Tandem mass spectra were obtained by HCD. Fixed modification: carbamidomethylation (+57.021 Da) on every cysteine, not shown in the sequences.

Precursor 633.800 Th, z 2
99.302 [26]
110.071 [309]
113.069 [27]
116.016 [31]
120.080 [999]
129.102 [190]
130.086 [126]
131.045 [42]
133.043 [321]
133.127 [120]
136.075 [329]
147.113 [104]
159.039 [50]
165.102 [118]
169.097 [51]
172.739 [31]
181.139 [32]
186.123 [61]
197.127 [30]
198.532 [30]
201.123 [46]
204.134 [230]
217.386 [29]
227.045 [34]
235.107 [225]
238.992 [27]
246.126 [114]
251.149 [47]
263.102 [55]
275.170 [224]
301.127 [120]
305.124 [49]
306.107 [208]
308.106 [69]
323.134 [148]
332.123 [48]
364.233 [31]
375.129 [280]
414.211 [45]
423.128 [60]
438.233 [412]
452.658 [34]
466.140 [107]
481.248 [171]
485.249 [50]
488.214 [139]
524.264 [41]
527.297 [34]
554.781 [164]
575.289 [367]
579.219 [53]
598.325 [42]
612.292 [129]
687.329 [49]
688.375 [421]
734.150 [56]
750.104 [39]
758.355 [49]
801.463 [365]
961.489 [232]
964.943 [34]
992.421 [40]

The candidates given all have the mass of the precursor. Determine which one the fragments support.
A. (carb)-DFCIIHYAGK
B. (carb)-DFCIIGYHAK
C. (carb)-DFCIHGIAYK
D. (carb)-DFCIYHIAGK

The answer is A, (carb)-DFCIIHYAGK. Count the b and y ions that match: 15 for A, 11 for B, 10 for C and 13 for D.

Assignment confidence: near certain
Assigned peaks:
ion	m/z
H immonium	110.071
F immonium	120.080
y1-H2O	129.102
y1-NH3	130.086
a1	131.045
C(cam) immonium	133.043
Y immonium	136.075
y1	147.113
b1	159.039
y2-H2O	186.123
y2	204.134
int(YA)	235.107
int(IH)	251.149
y3	275.170
int(HY)	301.127
b2	306.107
int(FC)	308.106
int(IIH)	364.233
int(IHY)	414.211
y4	438.233
b3	466.140
y8^2	481.248
int(IHYA)	485.249
int(CIIH)	524.264
int(IIHY)	527.297
y9^2	554.781
y5	575.289
b4	579.219
y6	688.375
y7	801.463
y8	961.489
b7	992.421